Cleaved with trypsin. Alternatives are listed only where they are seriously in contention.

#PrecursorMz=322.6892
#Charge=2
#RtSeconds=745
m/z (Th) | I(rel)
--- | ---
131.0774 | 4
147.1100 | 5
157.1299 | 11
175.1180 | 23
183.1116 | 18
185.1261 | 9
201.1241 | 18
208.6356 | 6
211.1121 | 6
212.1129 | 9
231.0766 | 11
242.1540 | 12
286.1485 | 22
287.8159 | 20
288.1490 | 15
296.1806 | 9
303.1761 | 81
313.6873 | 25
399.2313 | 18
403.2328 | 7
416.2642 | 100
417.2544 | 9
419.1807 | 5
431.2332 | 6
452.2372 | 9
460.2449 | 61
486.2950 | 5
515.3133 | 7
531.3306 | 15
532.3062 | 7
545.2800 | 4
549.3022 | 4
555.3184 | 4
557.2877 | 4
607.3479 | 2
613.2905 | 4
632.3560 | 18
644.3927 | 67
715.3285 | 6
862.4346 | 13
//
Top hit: AIGNAAK
Probability: 0.60
Lower-ranked matches: none close
Observed mass: 643.364 Da
Explained peaks:
- 147.1100: y1
- 403.2328: y4
- 460.2449: y5
- 185.1261: b2
- 242.1540: b3
- 201.1241: y2-NH3
- 157.1299: a2
- 313.6873: precursor-H2O^2